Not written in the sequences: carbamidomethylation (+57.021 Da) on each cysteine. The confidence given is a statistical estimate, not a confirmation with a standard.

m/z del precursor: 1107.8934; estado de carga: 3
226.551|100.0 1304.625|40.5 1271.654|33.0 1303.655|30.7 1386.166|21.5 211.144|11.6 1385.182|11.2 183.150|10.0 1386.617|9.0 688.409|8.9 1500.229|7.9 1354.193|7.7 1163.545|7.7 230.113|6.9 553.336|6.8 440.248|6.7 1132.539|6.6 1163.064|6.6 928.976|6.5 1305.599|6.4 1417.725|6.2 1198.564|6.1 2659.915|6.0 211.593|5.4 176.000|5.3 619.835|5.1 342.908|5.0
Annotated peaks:
- 1417.725: y13
- 1163.064: y21++
- 1198.564: y22++
- 1303.655: y24++
- 1385.182: y25++
- 211.144: b2
- 553.336: b5
- 1354.193: b24++
- 1271.654: y24-CH4SO++
- 183.150: a2
Hits:
  LPITQYPLAYVNEVAMTDM[Oxidation]SLRPSATNPGR (confidence 0.30)
  LPITQYPLAYVNEVAM[Oxidation]TDMSLRPSATNPGR (confidence 0.30)
Observed mass: 3320.658 Da

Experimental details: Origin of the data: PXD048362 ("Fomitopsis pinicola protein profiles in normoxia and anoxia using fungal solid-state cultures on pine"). The sample comes from Fomitopsis pinicola. enzyme=trypsin. Spectrometer: Orbitrap Exploris 480.